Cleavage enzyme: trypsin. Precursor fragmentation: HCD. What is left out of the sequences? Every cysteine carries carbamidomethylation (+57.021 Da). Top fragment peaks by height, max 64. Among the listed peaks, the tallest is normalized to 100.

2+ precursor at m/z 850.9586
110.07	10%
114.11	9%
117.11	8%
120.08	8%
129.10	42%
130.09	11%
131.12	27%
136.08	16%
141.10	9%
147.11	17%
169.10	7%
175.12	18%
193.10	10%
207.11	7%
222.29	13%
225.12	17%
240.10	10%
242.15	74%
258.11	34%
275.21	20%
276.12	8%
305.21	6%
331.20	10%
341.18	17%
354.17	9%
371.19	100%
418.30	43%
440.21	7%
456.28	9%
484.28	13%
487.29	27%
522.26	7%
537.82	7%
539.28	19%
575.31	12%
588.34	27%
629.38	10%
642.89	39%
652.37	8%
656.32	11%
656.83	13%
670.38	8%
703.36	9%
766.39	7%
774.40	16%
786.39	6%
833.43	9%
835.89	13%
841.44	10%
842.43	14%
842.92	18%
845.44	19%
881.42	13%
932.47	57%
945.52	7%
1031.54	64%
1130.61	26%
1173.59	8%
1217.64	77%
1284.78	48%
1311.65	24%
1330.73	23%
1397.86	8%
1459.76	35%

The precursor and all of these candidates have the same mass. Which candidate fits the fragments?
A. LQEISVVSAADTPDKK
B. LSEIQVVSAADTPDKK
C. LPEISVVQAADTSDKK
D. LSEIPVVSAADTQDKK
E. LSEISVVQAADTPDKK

Answer: A

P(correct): 0.99
Matched peaks: [(129.10, "y1-18"), (130.09, "y1-17"), (147.11, "y1"), (225.12, "b2-17"), (240.10, "QE-18 internal"), (242.15, "b2"), (258.11, "QE internal"), (275.21, "y2"), (341.18, "PDK internal"), (354.17, "b3-17"), (371.19, "b3"), (456.28, "a4"), (484.28, "b4"), (487.29, "y4"), (588.34, "y5"), (652.37, "b6-18"), (670.38, "b6"), (703.36, "y6"), (774.40, "y7"), (845.44, "y8"), (932.47, "y9"), (1031.54, "y10"), (1130.61, "y11"), (1217.64, "y12"), (1330.73, "y13"), (1459.76, "y14")]